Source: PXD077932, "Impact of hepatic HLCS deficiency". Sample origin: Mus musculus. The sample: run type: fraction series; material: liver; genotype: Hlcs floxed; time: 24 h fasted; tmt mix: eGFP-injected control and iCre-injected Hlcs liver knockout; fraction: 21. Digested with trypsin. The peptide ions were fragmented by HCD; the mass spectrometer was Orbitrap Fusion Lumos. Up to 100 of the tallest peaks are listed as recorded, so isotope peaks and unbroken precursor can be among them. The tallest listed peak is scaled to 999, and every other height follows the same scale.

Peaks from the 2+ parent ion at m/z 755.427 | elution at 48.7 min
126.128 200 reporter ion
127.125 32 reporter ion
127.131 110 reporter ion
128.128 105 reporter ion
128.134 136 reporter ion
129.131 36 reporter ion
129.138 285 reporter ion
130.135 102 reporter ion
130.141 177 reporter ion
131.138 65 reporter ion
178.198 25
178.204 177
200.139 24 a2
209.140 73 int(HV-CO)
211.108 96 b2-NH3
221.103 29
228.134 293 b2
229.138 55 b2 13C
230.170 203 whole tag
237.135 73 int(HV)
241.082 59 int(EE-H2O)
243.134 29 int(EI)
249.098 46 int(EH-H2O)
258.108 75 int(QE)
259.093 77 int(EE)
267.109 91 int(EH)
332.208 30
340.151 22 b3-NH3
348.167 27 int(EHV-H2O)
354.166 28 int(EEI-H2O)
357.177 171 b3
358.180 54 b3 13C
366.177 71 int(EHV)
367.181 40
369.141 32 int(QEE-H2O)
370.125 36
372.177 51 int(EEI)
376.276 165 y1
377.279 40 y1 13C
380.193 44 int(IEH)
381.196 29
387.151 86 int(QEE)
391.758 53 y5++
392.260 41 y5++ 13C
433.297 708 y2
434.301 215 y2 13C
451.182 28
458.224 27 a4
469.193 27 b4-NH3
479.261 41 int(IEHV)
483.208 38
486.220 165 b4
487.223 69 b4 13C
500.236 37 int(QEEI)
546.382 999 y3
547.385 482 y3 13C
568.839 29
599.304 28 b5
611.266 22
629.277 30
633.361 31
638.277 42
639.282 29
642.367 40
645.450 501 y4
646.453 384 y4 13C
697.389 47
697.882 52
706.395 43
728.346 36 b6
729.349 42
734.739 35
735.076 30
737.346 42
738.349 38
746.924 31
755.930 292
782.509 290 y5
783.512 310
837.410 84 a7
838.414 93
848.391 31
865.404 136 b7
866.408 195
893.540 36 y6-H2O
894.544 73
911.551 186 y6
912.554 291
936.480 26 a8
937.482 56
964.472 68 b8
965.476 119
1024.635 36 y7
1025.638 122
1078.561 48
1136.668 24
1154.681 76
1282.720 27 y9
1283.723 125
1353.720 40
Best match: VQEEIEHVIGK(tmt) - 99%
Calculated monoisotopic mass: 1508.8401 Da
Intensity explained: 73%
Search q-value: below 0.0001
Precursor neutral mass: 1508.839 Da